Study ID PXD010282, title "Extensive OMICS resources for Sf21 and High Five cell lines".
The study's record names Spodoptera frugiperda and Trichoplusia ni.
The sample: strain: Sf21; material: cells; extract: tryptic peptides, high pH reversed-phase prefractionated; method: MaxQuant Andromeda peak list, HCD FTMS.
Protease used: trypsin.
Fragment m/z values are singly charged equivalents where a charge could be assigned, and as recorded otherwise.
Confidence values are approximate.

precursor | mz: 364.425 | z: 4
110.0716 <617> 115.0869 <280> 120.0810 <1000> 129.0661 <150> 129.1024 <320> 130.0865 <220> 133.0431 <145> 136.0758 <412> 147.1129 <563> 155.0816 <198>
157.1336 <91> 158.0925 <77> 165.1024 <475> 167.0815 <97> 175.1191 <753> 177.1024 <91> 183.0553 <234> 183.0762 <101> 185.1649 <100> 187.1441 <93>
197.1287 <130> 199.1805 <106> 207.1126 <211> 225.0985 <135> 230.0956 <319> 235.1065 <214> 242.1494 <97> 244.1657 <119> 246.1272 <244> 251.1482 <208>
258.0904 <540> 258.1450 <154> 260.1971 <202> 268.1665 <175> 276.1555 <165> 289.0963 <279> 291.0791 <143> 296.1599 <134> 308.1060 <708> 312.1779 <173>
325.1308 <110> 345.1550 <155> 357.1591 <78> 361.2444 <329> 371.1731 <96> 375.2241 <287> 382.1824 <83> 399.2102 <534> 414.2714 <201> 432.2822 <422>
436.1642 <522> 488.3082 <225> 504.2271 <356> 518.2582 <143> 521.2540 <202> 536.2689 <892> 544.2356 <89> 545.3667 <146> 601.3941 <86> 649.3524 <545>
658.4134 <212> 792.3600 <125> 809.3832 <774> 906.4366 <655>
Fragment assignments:
175.1191 y1+ +R
312.1779 y2+ +H
399.2102 y3+ +S
536.2689 y4+ +H
649.3524 y5+ +L
809.3832 y6+ +C(+57.02)
906.4366 y7+ +P
308.1060 b2+ +FC(+57.02)
436.1642 b3+ +Q
158.0925 y1-NH3+
382.1824 y3-NH3+
518.2582 y4-H2O+
792.3600 y6-NH3+
225.0985 HS internal
230.0956 PC(+57.02)-CO internal
242.1494 QI internal
251.1482 LH internal
258.0904 PC(+57.02) internal
289.0963 C(+57.02)Q internal
371.1731 IPC(+57.02) internal
110.0716 imm H
120.0810 imm F
133.0431 imm C(cam)
Match: FC(+57.02)QIPC(+57.02)LHSHR (99%)
Modifications: carbamidomethylation on C2 and carbamidomethylation on C6; Explained intensity: 53%; Bonds covered: 9 of 10; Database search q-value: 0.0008; Precursor neutral mass: 1453.671 Da; Order not shown by the fragments: F1-C2